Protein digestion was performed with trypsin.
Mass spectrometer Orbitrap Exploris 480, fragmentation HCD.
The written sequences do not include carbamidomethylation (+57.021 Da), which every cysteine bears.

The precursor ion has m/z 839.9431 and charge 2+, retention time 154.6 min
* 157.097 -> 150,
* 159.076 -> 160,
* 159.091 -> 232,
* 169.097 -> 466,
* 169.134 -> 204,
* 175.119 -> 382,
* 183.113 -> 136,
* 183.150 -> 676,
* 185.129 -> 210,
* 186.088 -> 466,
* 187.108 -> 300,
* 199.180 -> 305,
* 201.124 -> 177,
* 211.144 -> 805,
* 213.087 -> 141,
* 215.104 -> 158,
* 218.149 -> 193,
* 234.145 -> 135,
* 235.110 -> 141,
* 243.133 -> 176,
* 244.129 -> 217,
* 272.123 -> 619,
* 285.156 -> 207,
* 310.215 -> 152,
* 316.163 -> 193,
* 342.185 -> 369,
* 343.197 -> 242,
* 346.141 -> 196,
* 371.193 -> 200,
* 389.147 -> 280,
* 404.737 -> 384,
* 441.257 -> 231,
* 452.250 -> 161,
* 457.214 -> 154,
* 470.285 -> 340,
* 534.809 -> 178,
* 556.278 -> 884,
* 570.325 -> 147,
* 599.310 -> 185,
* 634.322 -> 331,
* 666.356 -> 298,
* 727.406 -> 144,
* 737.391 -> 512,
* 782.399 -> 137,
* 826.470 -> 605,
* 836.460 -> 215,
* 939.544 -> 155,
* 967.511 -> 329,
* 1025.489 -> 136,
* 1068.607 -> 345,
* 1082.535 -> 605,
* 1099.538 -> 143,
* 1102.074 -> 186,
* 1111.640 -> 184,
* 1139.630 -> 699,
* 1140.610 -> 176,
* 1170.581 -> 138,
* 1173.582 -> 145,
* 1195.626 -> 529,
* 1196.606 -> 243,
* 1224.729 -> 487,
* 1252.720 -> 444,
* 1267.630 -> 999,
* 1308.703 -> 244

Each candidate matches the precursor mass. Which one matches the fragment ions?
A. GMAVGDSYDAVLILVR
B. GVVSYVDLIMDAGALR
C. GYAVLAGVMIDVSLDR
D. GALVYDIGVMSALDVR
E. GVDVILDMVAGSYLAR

E
Matched b and y ion counts: 1 for A, 3 for B, 1 for C, 1 for D and 11 for E.

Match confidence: 99%
Peaks accounted for: 157.10 is b2; 175.12 is y1; 244.13 is a3; 272.12 is b3; 343.20 is a4; 346.14 is DMV internal; 371.19 is b4; 666.36 is y6; 737.39 is y7; 836.46 is y8; 967.51 is y9; 1082.54 is y10; 1195.63 is y11; 1308.70 is y12